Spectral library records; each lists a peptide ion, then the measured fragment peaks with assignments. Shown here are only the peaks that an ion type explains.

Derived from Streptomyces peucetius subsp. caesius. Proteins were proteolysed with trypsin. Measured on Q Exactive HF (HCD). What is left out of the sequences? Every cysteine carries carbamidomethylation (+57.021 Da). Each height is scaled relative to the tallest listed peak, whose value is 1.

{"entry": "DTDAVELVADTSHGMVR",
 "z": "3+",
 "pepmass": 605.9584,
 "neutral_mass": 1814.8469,
 "mz": [175.119,189.086,199.072,217.081,314.098,332.110,403.146,462.250,487.229,599.306,787.388,973.453,1072.515],
 "ab": [1.00,0.33,0.78,0.34,0.40,0.39,0.26,0.18,0.25,0.18,0.32,0.89,0.34],
 "ion": ["y1","a2","b2-H2O","b2","b3-H2O","b3","b4","y4","y9++","y5","y7","y9","y10"]}
P(correct): 0.99

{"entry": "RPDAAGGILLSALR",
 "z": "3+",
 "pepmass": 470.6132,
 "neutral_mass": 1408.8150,
 "mz": [112.087,158.092,175.119,254.152,258.109,271.176,272.161,284.645,288.204,313.156,359.240,369.185,429.246,440.223,446.273,541.346,559.356,568.284,597.315,625.306,672.439,710.394,738.391,823.480,851.473],
 "ab": [0.09,0.20,1.00,0.10,0.06,0.15,0.06,0.06,0.10,0.04,0.18,0.12,0.05,0.08,0.97,0.06,0.95,0.07,0.11,0.85,0.42,0.51,0.71,0.12,0.28],
 "ion": ["immonium R-NH3","y1-NH3","y1","internal-LSA-H2O","internal-DAA","y2-NH3","internal-LSA","b6++","y2","b7++","y3","b3","y4-NH3","b4","y4","y5-H2O","y5","b6","a7","b7","y6","a8","b8","a9","b9"]}
P(correct): 0.99

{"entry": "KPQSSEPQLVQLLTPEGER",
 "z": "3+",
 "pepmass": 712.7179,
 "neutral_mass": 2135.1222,
 "mz": [175.119,185.165,213.160,214.155,226.119,226.156,228.134,242.150,294.145,339.202,341.217,354.213,361.183,438.272,441.717,498.261,512.769,529.223,539.280,547.792,570.253,587.278,611.824,657.317,671.304,688.326,783.396,801.410,882.433,896.482,914.494,995.513,1025.528,1042.553,1141.630,1222.644],
 "ab": [0.33,0.17,0.15,0.18,0.59,0.08,0.29,0.10,0.07,0.19,0.08,0.08,0.30,0.08,0.19,0.42,0.10,0.14,0.07,0.12,0.13,0.94,0.13,0.67,0.07,0.87,0.11,1.00,0.88,0.12,0.66,0.48,0.28,0.63,0.16,0.09],
 "ion": ["y1","internal-LV-CO","internal-LV","internal-QL-CO","internal-PQ","b2","internal-VQ","internal-QL","y5++","internal-PQL","internal-QLV","b3","y3","internal-PQLV","b8++","b9++","y9-H2O++","internal-PQSSE","b10-NH3++","b10++","y5-NH3","y5","b11++","b6","y6-NH3","y6","y7-H2O","y7","b8","y8-H2O","y8","b9","y9-NH3","y9","y10","b11"]}
P(correct): 0.99

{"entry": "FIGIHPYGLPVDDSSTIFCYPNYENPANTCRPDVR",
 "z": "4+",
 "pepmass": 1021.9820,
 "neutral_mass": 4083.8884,
 "mz": [308.107,312.155,318.093,318.142,318.181,427.184,431.228,486.266,514.213,540.331,548.298,568.325,650.315,712.861,714.832,756.379,756.874,785.362,796.367,828.433,841.408,850.427,853.386,885.464,893.413,901.916,970.543,983.447,998.546,1054.949,1055.455,1063.460,1128.493,1137.003,1168.551,1185.557,1193.542,1244.068,1282.587,1287.566,1288.072,1299.620,1309.680,1424.701,1511.728,1681.795,1785.797],
 "ab": [0.12,0.22,0.10,0.06,0.07,0.46,0.05,0.09,0.17,0.06,0.08,0.19,0.07,0.07,0.05,0.06,0.09,0.06,0.08,0.07,0.06,0.06,0.07,0.14,0.07,0.85,0.13,0.36,1.00,0.05,0.09,0.44,0.05,0.93,0.07,0.06,0.20,0.12,0.05,0.04,0.08,0.04,0.11,0.08,0.08,0.08,0.05],
 "ion": ["internal-FC","internal-PVD","internal-DDS","internal-PYG","b3","internal-PVDD","internal-PYGL","y4","internal-PVDDS","a5","b10++","b5","y11++","b13++","y12++","b14++","b14++ M+1","y6-NH3","y13++","b7","b16-H2O++","b16++","y14++","b8","y15-NH3++","y15++","a9","y16++","b9","y17-NH3++","y17-NH3++ M+1","y17++","y18-NH3++","y18++","y10-NH3","y10","y19++","y20++","y11-NH3","y21++","y21++ M+1","y11","b12","b13","b14","b16-H2O","y15-NH3"]}
P(correct): 0.99